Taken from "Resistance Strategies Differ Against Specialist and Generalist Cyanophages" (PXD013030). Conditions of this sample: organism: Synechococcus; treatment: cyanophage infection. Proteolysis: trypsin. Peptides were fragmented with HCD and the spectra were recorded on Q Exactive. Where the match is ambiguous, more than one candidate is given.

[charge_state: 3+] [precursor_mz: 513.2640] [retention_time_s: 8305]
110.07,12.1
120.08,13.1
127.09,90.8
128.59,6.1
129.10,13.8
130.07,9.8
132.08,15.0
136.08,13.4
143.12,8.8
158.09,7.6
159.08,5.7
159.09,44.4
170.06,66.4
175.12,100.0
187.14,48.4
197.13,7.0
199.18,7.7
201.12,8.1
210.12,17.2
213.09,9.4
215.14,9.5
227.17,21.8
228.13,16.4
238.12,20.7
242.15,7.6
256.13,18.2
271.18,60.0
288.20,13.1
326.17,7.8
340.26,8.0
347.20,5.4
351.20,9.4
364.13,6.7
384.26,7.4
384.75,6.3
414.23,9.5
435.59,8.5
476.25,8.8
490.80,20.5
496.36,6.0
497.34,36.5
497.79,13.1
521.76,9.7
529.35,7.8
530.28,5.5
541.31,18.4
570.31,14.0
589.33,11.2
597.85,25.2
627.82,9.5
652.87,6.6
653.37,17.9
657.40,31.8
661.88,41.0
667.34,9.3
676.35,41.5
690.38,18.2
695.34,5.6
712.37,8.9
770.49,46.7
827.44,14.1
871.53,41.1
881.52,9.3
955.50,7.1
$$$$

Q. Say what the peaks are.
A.
| m/z | ion |
|---|---|
| 175.12 | y(1) +R |
| 347.20 | y(3) +AT |
| 476.25 | y(4) +E |
| 589.33 | y(5) +L |
| 690.38 | y(6) +T |
| 827.44 | y(7) +H |
| 414.23 | y(7) 2+ |
| 955.50 | y(8) +Q |
| 570.31 | y(10) 2+ +LA |
| 627.82 | y(11) 2+ +D |
| 676.35 | y(12) 2+ +P |
| 158.09 | y(1)-NH3 |
| 667.34 | y(12)-H2O 2+ |
| 326.17 | internal-PDL |
| 110.07 | Imm-H |
| 159.09 | Imm-W |

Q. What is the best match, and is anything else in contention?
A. WPDLAQHTLEATR (0.99)

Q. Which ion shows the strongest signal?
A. The identity of the m/z 175.12 peak is y(1): the last residue (R), charge 1+.

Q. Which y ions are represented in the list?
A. y1, y3, y4, y5, y6, y7, y8, y10, y11 and y12.